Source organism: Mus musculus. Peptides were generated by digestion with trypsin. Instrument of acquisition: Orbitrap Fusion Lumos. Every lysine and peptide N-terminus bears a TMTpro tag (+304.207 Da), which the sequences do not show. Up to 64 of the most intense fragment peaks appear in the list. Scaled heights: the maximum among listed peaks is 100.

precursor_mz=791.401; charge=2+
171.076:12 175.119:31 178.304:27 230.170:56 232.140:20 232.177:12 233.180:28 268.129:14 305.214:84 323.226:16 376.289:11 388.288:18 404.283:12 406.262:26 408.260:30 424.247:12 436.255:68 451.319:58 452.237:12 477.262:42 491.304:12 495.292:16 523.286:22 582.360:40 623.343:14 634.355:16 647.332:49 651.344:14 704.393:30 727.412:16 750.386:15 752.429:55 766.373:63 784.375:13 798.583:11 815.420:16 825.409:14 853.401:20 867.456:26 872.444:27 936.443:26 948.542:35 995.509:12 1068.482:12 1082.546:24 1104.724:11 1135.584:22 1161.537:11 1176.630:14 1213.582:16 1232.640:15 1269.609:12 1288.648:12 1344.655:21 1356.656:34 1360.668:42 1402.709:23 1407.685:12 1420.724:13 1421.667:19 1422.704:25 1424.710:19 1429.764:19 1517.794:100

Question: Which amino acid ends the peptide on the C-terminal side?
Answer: That is lysine (K).

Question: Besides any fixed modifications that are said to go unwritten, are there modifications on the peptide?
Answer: Yes, as follows: oxidation on M6.

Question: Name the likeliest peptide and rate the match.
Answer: MSQDSM(+15.99)MK, 98%

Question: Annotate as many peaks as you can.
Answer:
- intact tag, 305.214
- a1, 408.260
- b1, 436.255
- y1, 451.319
- a2, 495.292
- b2, 523.286
- y2, 582.360
- a3, 623.343
- b3, 651.344
- y4-64, 752.429
- b4, 766.373
- a5, 825.409
- b5, 853.401
- y5-64, 867.456
- b6-64, 936.443
- y6-64, 995.509
- y7-64, 1082.546

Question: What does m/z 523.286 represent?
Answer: m/z 523.286 is assigned as b2, that is, the first 2 residues (MS), charge 1+.

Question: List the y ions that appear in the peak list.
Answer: y1 and y2.

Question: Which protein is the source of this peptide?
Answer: Disabled homolog 2 (Dab2, P98078), residues 68 to 75.